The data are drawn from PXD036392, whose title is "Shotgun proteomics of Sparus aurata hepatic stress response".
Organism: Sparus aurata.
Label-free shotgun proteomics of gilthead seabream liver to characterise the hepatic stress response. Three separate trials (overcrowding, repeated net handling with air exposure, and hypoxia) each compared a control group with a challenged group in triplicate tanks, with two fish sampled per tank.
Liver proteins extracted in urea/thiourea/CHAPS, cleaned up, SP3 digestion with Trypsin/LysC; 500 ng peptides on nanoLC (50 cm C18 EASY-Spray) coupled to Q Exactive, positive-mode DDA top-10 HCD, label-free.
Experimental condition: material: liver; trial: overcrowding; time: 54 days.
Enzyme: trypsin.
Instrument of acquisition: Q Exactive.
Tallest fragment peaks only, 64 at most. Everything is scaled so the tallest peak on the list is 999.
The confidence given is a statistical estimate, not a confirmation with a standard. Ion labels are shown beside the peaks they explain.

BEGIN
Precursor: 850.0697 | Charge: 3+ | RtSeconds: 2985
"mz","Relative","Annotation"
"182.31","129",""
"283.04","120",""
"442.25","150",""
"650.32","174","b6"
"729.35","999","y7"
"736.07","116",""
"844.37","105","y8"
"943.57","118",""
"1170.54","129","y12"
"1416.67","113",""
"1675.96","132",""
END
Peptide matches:
- DGHVLQPSSSPSVSPASADPPADSSR (confidence 60%)